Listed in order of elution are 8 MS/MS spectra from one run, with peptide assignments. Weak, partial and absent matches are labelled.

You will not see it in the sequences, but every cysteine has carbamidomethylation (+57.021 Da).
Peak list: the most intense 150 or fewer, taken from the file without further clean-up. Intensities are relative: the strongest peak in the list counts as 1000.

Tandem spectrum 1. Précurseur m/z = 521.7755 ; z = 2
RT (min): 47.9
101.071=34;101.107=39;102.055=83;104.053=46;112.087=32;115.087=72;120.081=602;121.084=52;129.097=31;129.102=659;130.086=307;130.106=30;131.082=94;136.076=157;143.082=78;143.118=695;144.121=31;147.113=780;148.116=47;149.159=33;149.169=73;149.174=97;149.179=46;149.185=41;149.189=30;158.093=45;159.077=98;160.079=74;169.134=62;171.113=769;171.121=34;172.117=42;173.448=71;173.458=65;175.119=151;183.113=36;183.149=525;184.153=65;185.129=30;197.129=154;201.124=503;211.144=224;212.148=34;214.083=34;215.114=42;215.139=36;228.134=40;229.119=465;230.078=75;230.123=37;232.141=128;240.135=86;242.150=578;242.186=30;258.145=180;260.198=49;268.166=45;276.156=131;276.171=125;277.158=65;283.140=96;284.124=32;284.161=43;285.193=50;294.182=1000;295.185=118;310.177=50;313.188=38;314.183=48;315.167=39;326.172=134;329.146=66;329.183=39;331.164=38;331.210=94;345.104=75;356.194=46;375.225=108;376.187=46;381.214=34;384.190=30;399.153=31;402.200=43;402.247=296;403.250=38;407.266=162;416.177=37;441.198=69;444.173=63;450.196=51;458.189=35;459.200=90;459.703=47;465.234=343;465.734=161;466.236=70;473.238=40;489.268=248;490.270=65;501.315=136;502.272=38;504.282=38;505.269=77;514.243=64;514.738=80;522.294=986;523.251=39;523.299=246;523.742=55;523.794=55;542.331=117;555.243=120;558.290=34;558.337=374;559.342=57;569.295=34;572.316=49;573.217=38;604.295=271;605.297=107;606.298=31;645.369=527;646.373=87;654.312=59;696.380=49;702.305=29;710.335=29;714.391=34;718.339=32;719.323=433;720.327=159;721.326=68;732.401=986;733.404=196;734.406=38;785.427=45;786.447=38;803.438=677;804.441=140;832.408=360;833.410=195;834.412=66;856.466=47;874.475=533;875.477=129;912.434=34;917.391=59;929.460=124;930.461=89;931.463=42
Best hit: IPLDN[Deamidated]NVEK (prob. 0.95)
Mods: deamidation on N5
Ions assigned: [(101.107, "imm K"), (102.055, "imm E"), (129.102, "y1-H2O"), (130.086, "y1-NH3"), (130.106, "y1-H2O isotope"), (147.113, "y1"), (148.116, "y1 isotope"), (183.149, "a2"), (184.153, "a2 isotope"), (211.144, "b2"), (212.148, "b2 isotope"), (258.145, "y2-H2O"), (276.156, "y2"), (326.172, "internal PLD"), (329.146, "internal N[Deamidated]NV"), (345.104, "internal DN[Deamidated]N"), (375.225, "y3"), (441.198, "internal PLDN[Deamidated]"), (444.173, "internal DN[Deamidated]NV"), (458.189, "internal LDN[Deamidated]N"), (465.234, "y8^2"), (465.734, "y8^2 isotope"), (466.236, "y8^2 2nd isotope"), (489.268, "y4"), (490.270, "y4 isotope"), (555.243, "internal PLDN[Deamidated]N"), (604.295, "y5"), (605.297, "y5 isotope"), (606.298, "y5 2nd isotope"), (654.312, "internal PLDN[Deamidated]NV"), (719.323, "y6"), (720.327, "y6 isotope"), (721.326, "y6 2nd isotope"), (832.408, "y7"), (833.410, "y7 isotope"), (834.412, "y7 2nd isotope"), (912.434, "y8-NH3"), (929.460, "y8"), (930.461, "y8 isotope"), (931.463, "y8 2nd isotope")]

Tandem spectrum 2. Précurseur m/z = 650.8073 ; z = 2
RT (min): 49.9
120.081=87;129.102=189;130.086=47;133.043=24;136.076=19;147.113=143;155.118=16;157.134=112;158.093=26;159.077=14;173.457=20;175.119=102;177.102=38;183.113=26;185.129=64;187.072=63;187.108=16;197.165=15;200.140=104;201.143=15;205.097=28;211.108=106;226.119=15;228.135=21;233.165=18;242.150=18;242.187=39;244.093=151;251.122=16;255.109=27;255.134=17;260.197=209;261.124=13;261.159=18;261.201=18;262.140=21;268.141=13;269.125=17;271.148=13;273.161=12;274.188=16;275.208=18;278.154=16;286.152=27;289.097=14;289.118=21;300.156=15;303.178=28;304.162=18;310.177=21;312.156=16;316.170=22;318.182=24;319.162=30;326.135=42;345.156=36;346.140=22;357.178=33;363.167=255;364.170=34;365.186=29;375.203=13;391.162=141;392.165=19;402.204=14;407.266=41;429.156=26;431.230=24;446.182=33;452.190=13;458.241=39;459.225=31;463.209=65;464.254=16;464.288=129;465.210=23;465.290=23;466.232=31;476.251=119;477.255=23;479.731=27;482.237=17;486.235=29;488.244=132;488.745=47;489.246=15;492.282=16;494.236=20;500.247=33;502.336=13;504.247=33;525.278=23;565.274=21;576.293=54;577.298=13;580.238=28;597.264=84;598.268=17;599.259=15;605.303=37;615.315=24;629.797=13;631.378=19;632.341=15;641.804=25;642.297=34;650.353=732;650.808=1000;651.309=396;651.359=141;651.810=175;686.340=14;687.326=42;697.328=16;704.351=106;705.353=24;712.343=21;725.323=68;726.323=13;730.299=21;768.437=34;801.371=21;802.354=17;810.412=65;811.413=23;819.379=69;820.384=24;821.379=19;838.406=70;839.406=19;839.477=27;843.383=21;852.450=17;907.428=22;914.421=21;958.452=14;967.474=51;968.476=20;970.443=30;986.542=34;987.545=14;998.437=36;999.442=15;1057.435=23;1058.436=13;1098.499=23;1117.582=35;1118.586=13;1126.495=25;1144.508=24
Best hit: unidentified

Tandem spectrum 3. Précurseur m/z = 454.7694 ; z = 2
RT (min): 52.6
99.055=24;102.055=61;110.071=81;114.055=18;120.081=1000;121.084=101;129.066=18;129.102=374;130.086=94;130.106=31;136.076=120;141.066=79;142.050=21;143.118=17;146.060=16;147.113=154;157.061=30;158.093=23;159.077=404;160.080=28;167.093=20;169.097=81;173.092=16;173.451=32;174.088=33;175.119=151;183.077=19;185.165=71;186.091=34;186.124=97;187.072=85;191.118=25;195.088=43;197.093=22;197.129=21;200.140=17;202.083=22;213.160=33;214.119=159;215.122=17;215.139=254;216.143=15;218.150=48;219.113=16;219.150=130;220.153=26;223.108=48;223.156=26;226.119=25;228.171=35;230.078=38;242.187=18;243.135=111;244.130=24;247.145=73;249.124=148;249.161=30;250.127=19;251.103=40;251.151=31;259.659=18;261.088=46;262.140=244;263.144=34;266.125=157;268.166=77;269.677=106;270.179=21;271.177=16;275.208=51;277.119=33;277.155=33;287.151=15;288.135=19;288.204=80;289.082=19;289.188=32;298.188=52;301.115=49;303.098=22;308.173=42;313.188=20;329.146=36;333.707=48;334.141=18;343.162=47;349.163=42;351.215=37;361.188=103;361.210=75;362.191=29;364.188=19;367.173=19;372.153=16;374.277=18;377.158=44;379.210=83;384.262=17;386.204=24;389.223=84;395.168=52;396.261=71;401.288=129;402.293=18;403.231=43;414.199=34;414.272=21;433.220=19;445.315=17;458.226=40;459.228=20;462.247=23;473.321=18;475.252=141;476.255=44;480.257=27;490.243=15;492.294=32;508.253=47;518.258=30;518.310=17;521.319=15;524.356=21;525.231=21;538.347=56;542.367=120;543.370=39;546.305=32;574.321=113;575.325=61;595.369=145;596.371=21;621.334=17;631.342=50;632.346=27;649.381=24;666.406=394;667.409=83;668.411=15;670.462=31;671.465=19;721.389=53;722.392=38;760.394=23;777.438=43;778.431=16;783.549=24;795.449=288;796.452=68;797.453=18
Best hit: IEAGHILR (prob. 0.99)
Mods: none
Specificity: one end was not made by the enzyme
Ions assigned: [(102.055, "imm E"), (110.071, "imm H"), (158.093, "y1-NH3"), (175.119, "y1"), (215.139, "a2"), (216.143, "a2 isotope"), (243.135, "b2"), (266.125, "internal AGH"), (269.677, "y4^2"), (270.179, "y4^2 isotope"), (271.177, "y2-NH3"), (288.204, "y2"), (298.188, "y5^2"), (308.173, "internal GHI"), (333.707, "y6^2"), (379.210, "internal AGHI"), (384.262, "y3-NH3"), (389.223, "y7-H2O^2"), (395.168, "internal EAGH"), (401.288, "y3"), (402.293, "y3 isotope"), (480.257, "a5"), (490.243, "b5-H2O"), (508.253, "b5"), (521.319, "y4-NH3"), (538.347, "y4"), (595.369, "y5"), (596.371, "y5 isotope"), (621.334, "b6"), (649.381, "y6-NH3"), (666.406, "y6"), (667.409, "y6 isotope"), (668.411, "y6 2nd isotope"), (777.438, "y7-H2O"), (795.449, "y7"), (796.452, "y7 isotope"), (797.453, "y7 2nd isotope")]

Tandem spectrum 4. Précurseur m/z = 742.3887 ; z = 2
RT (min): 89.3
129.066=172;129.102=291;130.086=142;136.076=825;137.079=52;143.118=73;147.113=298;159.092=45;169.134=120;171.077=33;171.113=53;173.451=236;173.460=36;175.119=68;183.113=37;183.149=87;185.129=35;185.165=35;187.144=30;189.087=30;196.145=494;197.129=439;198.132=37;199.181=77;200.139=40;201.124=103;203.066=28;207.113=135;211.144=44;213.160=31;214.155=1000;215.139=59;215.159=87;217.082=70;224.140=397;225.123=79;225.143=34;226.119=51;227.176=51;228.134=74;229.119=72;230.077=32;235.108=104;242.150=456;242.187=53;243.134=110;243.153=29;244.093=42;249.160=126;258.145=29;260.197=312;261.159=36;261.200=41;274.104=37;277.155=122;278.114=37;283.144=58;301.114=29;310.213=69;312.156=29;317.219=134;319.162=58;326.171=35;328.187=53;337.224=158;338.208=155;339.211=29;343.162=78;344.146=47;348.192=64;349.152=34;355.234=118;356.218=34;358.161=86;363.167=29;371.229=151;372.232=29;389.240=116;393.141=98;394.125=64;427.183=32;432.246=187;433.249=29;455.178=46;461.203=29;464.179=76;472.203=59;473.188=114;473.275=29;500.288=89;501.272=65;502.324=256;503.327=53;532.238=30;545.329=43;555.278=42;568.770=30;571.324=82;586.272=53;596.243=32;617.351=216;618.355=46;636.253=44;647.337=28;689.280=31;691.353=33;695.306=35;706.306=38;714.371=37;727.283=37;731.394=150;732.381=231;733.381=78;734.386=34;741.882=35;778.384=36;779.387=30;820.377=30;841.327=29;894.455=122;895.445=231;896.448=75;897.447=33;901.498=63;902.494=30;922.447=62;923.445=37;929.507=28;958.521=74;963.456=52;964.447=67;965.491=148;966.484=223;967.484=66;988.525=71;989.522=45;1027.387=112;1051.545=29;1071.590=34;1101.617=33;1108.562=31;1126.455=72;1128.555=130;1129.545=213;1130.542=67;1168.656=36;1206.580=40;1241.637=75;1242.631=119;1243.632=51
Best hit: QIIYAYN[Deamidated]DLELK (prob. 0.80); QIIYAYNDLELK via the M+1 peak (prob. 0.15)
Either deamidation, or the instrument picked a heavier isotope.
Ions assigned, taking the likeliest candidate: [(129.102, "y1-H2O"), (130.086, "y1-NH3"), (136.076, "imm Y"), (137.079, "imm Y isotope"), (147.113, "y1"), (199.181, "internal II-CO"), (201.124, "internal DL-CO"), (207.113, "internal YA-CO"), (214.155, "a2"), (215.139, "internal LE-CO"), (215.159, "a2 isotope"), (224.140, "b2-H2O"), (225.123, "b2-NH3"), (225.143, "b2-H2O isotope"), (227.176, "internal II"), (229.119, "internal DL"), (235.108, "internal YA"), (242.150, "b2"), (242.187, "y2-H2O"), (243.134, "internal LE"), (243.153, "b2 isotope"), (249.160, "internal IY-CO"), (260.197, "y2"), (261.200, "y2 isotope"), (277.155, "internal IY"), (337.224, "b3-H2O"), (338.208, "b3-NH3"), (339.211, "b3-NH3 isotope"), (344.146, "internal N[Deamidated]DL"), (348.192, "internal IYA"), (355.234, "b3"), (356.218, "internal LEL"), (358.161, "internal DLE"), (371.229, "y3-H2O"), (372.232, "y3-H2O isotope"), (389.240, "y3"), (394.125, "internal YN[Deamidated]D"), (473.188, "internal N[Deamidated]DLE"), (500.288, "b4-H2O"), (501.272, "b4-NH3"), (502.324, "y4"), (503.327, "y4 isotope"), (571.324, "b5-H2O"), (617.351, "y5"), (618.355, "y5 isotope"), (714.371, "y6-H2O"), (732.381, "y6"), (733.381, "y6 isotope"), (734.386, "y6 2nd isotope"), (895.445, "y7"), (896.448, "y7 isotope"), (897.447, "y7 2nd isotope"), (964.447, "b8-H2O"), (966.484, "y8"), (967.484, "y8 isotope"), (1129.545, "y9"), (1130.542, "y9 isotope"), (1206.580, "b10-H2O"), (1242.631, "y10"), (1243.632, "y10 isotope")]

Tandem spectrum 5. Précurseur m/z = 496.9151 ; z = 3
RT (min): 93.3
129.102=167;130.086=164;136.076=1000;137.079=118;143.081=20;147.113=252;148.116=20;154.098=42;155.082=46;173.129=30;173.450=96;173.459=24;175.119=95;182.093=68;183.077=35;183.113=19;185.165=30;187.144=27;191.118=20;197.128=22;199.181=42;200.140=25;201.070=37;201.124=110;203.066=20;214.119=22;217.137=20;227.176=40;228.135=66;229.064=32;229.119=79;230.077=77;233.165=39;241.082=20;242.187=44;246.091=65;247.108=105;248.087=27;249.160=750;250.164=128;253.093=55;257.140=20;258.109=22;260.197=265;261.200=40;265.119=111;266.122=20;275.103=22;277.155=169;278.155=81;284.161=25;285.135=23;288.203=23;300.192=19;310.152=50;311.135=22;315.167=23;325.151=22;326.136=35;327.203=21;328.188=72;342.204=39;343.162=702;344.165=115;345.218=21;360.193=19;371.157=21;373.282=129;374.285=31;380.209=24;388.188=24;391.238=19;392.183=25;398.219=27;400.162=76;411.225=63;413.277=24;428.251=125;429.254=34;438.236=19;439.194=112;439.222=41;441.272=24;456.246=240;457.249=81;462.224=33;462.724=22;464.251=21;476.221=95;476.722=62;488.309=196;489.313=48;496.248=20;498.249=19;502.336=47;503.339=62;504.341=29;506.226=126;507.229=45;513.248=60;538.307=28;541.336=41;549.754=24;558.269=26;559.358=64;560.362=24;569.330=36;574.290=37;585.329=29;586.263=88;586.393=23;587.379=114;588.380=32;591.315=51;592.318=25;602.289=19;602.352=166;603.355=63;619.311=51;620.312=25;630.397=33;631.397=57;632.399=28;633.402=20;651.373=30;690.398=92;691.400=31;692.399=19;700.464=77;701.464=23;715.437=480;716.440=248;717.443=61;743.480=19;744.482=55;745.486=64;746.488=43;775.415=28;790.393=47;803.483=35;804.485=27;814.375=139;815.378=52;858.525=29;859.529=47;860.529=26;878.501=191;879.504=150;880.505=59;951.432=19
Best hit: QAQE[Dehydrated]FIDHFIMK (prob. 0.30); QAQEFID[Dehydrated]HFIMK (prob. 0.05)
Localization is not certain.
Ions assigned, taking the likeliest candidate: [(129.102, "y1-H2O"), (130.086, "y1-NH3"), (147.113, "y1"), (148.116, "y1 isotope"), (182.093, "b2-H2O"), (183.077, "b2-NH3"), (278.155, "y2"), (310.152, "b3-H2O"), (311.135, "b3-NH3"), (391.238, "y3"), (439.194, "b4"), (476.221, "b8^2"), (476.722, "b8^2 isotope"), (538.307, "y4"), (549.754, "b9^2"), (558.269, "a5"), (586.263, "b5"), (790.393, "y6"), (814.375, "b7"), (815.378, "b7 isotope"), (951.432, "b8")]

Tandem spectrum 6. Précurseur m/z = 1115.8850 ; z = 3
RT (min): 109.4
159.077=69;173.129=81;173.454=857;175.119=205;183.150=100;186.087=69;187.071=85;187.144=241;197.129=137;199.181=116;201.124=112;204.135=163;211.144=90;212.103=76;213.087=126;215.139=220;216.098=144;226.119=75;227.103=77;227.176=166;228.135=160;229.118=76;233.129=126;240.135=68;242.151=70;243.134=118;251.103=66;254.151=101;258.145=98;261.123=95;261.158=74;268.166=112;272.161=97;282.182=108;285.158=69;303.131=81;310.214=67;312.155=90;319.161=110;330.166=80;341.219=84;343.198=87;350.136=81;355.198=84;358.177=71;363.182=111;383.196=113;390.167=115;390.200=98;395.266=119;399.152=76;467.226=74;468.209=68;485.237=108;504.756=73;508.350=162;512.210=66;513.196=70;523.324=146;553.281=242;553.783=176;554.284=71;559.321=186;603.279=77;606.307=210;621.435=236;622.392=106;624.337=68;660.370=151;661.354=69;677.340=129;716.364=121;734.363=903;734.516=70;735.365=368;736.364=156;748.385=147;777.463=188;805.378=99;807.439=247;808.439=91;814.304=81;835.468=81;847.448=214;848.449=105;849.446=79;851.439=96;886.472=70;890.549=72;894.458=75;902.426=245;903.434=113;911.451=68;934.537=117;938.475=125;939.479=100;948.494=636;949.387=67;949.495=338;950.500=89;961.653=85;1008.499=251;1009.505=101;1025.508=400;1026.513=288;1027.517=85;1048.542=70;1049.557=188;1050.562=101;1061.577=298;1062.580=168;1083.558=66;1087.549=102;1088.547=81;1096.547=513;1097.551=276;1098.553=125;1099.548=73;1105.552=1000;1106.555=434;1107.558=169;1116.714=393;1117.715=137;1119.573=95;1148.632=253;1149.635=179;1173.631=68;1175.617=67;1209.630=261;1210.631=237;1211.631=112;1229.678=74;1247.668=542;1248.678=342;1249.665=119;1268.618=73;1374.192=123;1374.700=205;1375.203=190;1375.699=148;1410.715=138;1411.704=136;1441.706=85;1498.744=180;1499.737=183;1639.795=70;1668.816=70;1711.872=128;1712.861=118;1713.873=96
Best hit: ITIGAN[Deamidated]GSGIYVVNAGSTGSNYGEITIGAGSVGMR via the M+1 peak (prob. 0.85)
Mods: deamidation on N6
Ions assigned: [(175.119, "y1"), (186.087, "internal GAG"), (187.144, "a2"), (197.129, "b2-H2O"), (215.139, "b2"), (216.098, "internal AGS"), (240.135, "internal SGI-H2O"), (242.151, "internal IGA"), (254.151, "internal TIG-H2O"), (258.145, "internal SGI"), (272.161, "internal TIG"), (285.158, "internal VNA"), (303.131, "internal GSTG"), (310.214, "b3-H2O"), (330.166, "y7-H2O^2"), (343.198, "internal TIGA"), (350.136, "internal YGE"), (363.182, "y3"), (606.307, "y6"), (677.340, "y7"), (734.363, "y8"), (735.365, "y8 isotope"), (736.364, "y8 2nd isotope"), (847.448, "y9"), (848.449, "y9 isotope"), (849.446, "y9 2nd isotope"), (948.494, "y10"), (949.495, "y10 isotope"), (950.500, "y10 2nd isotope"), (1048.542, "b11"), (1061.577, "y11"), (1062.580, "y11 isotope"), (1410.715, "y14"), (1668.816, "y17")]

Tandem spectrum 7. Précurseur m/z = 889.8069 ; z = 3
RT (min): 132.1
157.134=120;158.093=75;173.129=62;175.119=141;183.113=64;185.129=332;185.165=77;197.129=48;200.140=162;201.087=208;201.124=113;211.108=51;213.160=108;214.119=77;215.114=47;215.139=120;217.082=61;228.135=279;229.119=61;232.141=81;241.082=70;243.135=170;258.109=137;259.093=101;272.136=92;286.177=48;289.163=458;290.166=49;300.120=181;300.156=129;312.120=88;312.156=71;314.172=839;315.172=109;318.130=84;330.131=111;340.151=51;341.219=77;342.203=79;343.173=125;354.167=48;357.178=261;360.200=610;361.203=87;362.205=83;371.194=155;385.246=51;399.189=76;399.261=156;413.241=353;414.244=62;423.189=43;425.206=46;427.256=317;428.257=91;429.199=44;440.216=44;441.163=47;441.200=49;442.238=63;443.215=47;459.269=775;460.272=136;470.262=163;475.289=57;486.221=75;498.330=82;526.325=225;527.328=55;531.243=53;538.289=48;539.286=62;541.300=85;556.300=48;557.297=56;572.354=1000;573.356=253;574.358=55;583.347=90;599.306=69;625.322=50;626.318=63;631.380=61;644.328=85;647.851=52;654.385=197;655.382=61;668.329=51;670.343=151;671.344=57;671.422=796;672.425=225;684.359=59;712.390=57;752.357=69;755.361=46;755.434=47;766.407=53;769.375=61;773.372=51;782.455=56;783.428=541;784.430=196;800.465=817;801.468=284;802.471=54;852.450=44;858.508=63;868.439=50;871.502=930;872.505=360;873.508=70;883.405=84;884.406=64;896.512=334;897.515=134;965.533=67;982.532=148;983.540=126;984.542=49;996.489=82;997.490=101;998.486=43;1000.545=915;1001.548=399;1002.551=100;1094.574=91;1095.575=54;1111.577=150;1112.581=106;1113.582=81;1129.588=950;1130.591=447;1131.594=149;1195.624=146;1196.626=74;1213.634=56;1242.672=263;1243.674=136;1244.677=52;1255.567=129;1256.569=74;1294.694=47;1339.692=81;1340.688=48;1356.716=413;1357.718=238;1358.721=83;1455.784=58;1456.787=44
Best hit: DLGIHSEMISDGIVDLINLGVITNK via the M+1 peak (prob. 0.65)
Ions assigned: [(201.124, "a2"), (211.108, "b2-H2O"), (229.119, "b2"), (475.289, "y4"), (631.380, "y6"), (752.357, "b7"), (858.508, "y8"), (883.405, "b8"), (884.406, "b8 isotope"), (996.489, "b9"), (997.490, "b9 isotope"), (998.486, "b9 2nd isotope"), (1255.567, "b12"), (1256.569, "b12 isotope")]

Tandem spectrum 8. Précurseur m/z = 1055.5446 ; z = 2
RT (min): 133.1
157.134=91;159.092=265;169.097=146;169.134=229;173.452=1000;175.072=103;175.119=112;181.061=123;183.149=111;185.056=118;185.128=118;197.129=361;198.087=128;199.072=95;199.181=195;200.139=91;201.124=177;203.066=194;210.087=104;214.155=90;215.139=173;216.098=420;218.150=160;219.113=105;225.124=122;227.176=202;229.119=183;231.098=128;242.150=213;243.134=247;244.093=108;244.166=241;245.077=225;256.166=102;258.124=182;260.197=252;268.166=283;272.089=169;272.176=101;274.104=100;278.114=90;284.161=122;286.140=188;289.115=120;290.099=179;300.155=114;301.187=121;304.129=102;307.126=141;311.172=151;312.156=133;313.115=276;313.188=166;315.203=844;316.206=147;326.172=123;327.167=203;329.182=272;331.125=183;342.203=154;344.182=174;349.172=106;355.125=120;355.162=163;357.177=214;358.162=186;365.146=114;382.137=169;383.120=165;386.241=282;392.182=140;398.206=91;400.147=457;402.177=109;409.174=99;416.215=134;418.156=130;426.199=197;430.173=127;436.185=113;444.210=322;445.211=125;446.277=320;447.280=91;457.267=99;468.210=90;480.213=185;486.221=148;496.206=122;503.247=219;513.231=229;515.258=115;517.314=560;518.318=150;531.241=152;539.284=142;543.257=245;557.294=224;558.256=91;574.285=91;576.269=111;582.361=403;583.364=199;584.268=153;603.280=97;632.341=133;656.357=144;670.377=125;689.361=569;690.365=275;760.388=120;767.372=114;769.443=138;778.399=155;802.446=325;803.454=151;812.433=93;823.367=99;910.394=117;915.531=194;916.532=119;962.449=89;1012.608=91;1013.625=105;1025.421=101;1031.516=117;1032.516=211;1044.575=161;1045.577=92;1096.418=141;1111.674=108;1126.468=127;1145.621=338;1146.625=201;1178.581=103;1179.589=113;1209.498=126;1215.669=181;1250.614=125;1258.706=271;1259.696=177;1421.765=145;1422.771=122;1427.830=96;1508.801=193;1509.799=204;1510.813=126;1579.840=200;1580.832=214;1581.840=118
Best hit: SN[Deamidated]SQLASYITELIGDAWIK (prob. 0.98)
Mods: deamidation on N2
Ions assigned: [(159.092, "imm W"), (175.072, "a2"), (185.056, "b2-H2O"), (203.066, "b2"), (244.093, "internal GDA"), (260.197, "y2"), (272.089, "b3-H2O"), (286.140, "internal IGD"), (290.099, "b3"), (311.172, "internal SQL-H2O"), (313.115, "internal N[Deamidated]SQ-H2O"), (313.188, "internal QLA"), (326.172, "internal ITE-H2O"), (329.182, "internal SQL"), (331.125, "internal N[Deamidated]SQ"), (344.182, "internal ITE"), (357.177, "internal IGDA"), (400.147, "b4-H2O"), (418.156, "b4"), (430.173, "internal GDAW"), (444.210, "internal N[Deamidated]SQL"), (445.211, "internal N[Deamidated]SQL isotope"), (446.277, "y3"), (447.280, "y3 isotope"), (457.267, "internal ITEL"), (503.247, "a5"), (513.231, "b5-H2O"), (517.314, "y4"), (518.318, "y4 isotope"), (531.241, "b5"), (584.268, "b6-H2O"), (632.341, "y5"), (689.361, "y6"), (690.365, "y6 isotope"), (802.446, "y7"), (803.454, "y7 isotope"), (915.531, "y8"), (916.532, "y8 isotope"), (1044.575, "y9"), (1045.577, "y9 isotope"), (1145.621, "y10"), (1146.625, "y10 isotope"), (1258.706, "y11"), (1421.765, "y12"), (1422.771, "y12 isotope"), (1508.801, "y13"), (1509.799, "y13 isotope"), (1510.813, "y13 2nd isotope"), (1579.840, "y14"), (1580.832, "y14 isotope"), (1581.840, "y14 2nd isotope")]

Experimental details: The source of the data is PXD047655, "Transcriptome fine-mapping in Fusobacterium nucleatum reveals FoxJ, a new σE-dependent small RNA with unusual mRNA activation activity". The biological material was derived from Fusobacterium nucleatum subsp. nucleatum ATCC 23726. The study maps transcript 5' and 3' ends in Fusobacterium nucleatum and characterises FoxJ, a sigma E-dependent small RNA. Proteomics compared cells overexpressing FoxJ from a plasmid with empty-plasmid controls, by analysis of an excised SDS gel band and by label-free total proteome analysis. Digestion of the proteins employed trypsin. Peptides were fragmented with HCD and the spectra were recorded on Orbitrap Fusion.